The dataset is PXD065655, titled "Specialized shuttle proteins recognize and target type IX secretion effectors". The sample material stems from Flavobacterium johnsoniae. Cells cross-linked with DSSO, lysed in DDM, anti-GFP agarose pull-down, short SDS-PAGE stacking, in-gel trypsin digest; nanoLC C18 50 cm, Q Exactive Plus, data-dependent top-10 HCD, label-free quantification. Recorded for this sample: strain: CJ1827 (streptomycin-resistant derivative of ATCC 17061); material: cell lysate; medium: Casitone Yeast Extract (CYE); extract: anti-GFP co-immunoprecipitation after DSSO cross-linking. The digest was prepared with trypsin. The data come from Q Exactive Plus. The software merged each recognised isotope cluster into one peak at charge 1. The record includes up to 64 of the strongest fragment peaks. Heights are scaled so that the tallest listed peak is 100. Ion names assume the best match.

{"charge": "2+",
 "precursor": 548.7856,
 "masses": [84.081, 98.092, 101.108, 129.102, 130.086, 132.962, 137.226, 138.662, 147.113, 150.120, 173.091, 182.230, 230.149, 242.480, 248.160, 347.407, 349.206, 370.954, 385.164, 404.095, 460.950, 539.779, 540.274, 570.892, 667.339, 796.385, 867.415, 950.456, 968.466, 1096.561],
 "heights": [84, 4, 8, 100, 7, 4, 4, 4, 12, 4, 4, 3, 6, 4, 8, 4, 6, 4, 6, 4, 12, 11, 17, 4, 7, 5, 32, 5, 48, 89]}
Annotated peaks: 84.081 -> Imm-K-17, 101.108 -> a1, 129.102 -> y1-18, 130.086 -> y1-17, 147.113 -> y1, 230.149 -> b2, 248.160 -> y2, 349.206 -> y3, 539.779 -> precursor-18^2, 540.274 -> precursor-17^2, 667.339 -> y6, 796.385 -> y7, 867.415 -> y8, 950.456 -> b9, 968.466 -> y9, 1096.561 -> precursor
Ranking: {"KTAENGFTTK": "99%"}
PTMs: none | Intensity explained: 88% | Backbone bonds with an ion: 7 of 9 | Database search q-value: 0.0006 | Protein's organism: Flavobacterium johnsoniae | Neutral mass: 1095.557 Da | Order not shown by the fragments: N5-F7